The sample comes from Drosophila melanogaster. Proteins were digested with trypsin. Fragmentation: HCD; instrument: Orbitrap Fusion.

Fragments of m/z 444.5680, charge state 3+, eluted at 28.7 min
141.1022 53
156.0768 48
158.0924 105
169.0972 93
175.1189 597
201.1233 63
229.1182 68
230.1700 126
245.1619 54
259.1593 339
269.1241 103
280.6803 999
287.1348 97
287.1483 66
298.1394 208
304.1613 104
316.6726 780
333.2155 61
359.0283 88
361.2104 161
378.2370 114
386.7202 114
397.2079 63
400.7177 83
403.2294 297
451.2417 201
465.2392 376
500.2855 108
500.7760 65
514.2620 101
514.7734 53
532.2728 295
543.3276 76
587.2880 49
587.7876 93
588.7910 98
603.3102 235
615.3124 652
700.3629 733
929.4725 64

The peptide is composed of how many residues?
Its length is 9 residues.

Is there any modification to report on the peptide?
Affirmative: a TMT 6/10/11-plex tag on the N-terminus.

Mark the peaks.
y1 = 175.1189 | y2 = 304.1613 | y3 = 403.2294 | y4 = 532.2728 | y5 = 603.3102 | y6 = 700.3629 | b1 = 361.2104 | b2^2+ = 259.1593 | b3^2+ = 316.6726 | b5^2+ = 400.7177 | b6 = 929.4725 | b6^2+ = 465.2392 | b7^2+ = 514.7734 | y1-NH3 = 158.0924 | y2-NH3 = 287.1348 | y4-H2O = 514.2620 | b2-NH3 = 500.2855 | b3-NH3 = 615.3124 | a1 = 333.2155 | internal-PA-CO = 141.1022 | internal-PA = 169.0972 | internal-EV-CO = 201.1233 | internal-EV = 229.1182 | internal-PAE = 298.1394 | internal-PAEV = 397.2079 | tag ion = 230.1700

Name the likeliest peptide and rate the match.
1) [+229.1629]-MRDPAEVER - confident, 99%